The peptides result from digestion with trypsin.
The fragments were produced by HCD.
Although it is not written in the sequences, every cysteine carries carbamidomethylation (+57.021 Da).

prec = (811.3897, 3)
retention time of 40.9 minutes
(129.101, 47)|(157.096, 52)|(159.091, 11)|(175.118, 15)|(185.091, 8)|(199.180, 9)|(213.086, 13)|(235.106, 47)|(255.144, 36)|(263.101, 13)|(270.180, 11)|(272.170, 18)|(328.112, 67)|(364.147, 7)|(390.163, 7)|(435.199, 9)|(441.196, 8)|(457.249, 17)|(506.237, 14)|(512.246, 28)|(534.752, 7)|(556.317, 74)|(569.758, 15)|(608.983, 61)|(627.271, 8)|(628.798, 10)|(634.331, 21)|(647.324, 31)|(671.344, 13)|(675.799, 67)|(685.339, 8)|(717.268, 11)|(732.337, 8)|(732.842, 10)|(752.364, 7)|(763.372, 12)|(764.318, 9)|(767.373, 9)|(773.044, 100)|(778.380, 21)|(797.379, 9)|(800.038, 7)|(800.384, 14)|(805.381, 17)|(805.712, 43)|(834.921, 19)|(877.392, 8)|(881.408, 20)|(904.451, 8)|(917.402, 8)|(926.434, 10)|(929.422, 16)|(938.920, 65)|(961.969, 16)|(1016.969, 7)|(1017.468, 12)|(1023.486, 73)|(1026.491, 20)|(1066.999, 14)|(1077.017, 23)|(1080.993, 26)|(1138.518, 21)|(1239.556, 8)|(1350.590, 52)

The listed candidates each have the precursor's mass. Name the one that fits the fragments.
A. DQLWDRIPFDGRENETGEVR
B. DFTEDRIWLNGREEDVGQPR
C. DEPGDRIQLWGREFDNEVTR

It's B: DFTEDRIWLNGREEDVGQPR. Matching b and y ions: 1 for A, 20 for B and 1 for C.

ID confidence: 99%
Peak identities:
773.044	y19+++
556.317	y5
938.920	b15++
157.096	int VG
235.106	a2
129.101	int VG-CO
805.712	precursor-NH3+++
255.144	y2-NH3
1080.993	b18++
1077.017	y18-NH3++
778.380	y13++
881.408	b14++
1026.491	y17-NH3++
834.921	y14++
272.170	y2
805.381	precursor-H2O+++
457.249	y4
929.422	y8
961.969	y16-NH3++
175.118	y1
800.384	y7
671.344	y6
263.101	b2
1017.468	b17++ isotope
159.091	immonium W
628.798	y11++
764.318	b6
877.392	b7
685.339	y12++
904.451	y15-NH3++
1239.556	y11-NH3
1016.969	b17++
534.752	y9-NH3++
364.147	b3
752.364	b12++